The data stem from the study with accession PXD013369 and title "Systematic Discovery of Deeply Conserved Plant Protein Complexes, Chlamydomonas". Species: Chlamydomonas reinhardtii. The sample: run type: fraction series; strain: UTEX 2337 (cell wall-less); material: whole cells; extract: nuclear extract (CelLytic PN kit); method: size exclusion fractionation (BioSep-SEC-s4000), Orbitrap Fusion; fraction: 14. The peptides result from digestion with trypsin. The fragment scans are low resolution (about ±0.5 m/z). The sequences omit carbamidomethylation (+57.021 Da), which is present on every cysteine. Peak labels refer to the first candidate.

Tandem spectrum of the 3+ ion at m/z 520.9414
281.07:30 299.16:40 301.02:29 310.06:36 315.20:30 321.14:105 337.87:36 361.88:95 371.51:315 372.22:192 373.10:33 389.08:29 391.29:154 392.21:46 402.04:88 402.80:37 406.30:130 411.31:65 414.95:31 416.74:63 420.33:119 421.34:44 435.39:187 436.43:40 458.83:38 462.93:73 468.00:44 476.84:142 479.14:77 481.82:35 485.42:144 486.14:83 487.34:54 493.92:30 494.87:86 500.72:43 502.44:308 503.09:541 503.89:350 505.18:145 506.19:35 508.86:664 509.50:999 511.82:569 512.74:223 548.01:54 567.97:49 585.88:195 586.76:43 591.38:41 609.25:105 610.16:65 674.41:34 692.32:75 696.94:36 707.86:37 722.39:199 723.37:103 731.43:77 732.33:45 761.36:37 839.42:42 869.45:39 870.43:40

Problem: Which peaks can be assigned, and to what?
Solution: 391.29 y3 +PFK; 609.25 y4 +W(diox); 722.39 y5 +L; 361.88 y5^2; 869.45 y6 +F; 435.39 y6^2; 692.32 b6; 839.42 b7 +F; 420.33 b7^2; 585.88 b9^2 +LW(diox); 476.84 b8^2 or y7-H2O^2; 486.14 y7^2 or b4-H2O; 392.21 y3 iso1; 723.37 y5 iso1

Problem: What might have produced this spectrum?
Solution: FKEVSTFLW(diox)PFK
ID confidence: 90%

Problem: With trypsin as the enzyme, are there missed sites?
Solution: 1 skipped, after K2.

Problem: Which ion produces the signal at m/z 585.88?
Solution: mz=585.88; ion=b9^2; description=the first 9 residues (FKEVSTFLW), charge 2+

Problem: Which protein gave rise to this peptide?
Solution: 60S ribosomal protein L7 (CHLRE_12g537800v5, A0A2K3D598), residues 192 to 203.

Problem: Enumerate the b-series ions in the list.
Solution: b6, b7 and b9.